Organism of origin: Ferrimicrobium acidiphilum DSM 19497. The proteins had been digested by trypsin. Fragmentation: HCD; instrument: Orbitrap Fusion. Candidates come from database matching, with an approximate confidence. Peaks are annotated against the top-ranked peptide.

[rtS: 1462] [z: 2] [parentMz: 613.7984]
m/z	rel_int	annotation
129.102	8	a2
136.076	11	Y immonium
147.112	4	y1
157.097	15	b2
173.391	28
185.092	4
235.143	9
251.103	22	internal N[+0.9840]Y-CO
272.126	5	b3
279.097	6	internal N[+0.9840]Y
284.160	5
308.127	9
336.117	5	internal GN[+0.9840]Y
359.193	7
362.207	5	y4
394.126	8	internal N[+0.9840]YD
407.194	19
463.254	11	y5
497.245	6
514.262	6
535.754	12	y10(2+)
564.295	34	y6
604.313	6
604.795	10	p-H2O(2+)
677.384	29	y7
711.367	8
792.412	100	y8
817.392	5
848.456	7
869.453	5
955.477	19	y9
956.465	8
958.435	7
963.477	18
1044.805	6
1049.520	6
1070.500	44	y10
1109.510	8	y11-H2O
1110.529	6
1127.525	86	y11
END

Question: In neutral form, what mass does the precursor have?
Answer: (m/z − 1.00728) × 2 = 1225.582 Da.

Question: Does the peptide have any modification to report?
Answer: Yes, as follows: deamidation on N3.

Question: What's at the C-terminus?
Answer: Lysine (K)

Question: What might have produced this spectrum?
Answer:
  VGN[+0.9840]YDLTTSGAK: 99%

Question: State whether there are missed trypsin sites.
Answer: No site was missed.

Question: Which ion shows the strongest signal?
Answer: What appears at m/z 792.412 is y8, namely the last 8 residues (DLTTSGAK), charge 1+.

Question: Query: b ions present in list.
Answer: b2 and b3.

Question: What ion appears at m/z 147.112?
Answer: The ion y1 accounts for m/z 147.112: the last residue (K), charge 1+.